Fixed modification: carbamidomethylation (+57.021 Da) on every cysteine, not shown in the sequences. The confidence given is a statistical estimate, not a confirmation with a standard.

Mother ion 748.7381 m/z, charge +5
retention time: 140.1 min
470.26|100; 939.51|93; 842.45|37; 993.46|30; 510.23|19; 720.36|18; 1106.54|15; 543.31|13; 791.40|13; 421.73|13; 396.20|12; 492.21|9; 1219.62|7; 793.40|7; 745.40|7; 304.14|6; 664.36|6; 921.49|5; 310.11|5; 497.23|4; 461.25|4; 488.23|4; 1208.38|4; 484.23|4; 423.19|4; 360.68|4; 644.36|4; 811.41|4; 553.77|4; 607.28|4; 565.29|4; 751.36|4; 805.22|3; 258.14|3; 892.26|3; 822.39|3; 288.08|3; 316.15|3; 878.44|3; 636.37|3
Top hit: GHDLSPLASDILTNTS[Phospho]GSM[Oxidation]DEGDDYLPPTTPAVEK [25%]; else GHDLSPLASDILTNTSGSM[Oxidation]DEGDDY[Phospho]LPPTTPAVEK [25%]; else GHDLSPLASDILTNTSGS[Phospho]M[Oxidation]DEGDDYLPPTTPAVEK [20%]; else GHDLSPLASDILTNT[Phospho]SGSM[Oxidation]DEGDDYLPPTTPAVEK [10%]; else anything else [20%]
Precursor neutral mass: 3738.654 Da
What each peak is for the leading candidate: 258.14: y2-H2O, 288.08: internal GDD, 304.14: b6(2+), 310.11: b3, 316.15: internal DLS, 360.68: b7(2+), 396.20: b8(2+), 421.73: y8(2+), 423.19: b4, 461.25: y9-H2O(2+), 470.26: y9(2+), 484.23: internal PLASD, 488.23: b10-H2O(2+), 492.21: b5-H2O, 497.23: b10(2+), 510.23: b5, 543.31: y5, 553.77: b11(2+), 565.29: internal PPTTPA, 607.28: b6, 644.36: y6, 720.36: b7, 745.40: y7, 791.40: b8, 842.45: y8, 921.49: y9-H2O, 939.51: y9, 993.46: b10, 1106.54: b11, 1219.62: b12

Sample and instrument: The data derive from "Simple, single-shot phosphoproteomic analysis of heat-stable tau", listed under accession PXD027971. Species in the dataset: Macaca mulatta and Rattus norvegicus. Digestion of the proteins employed trypsin. The mass spectrometer was Q Exactive.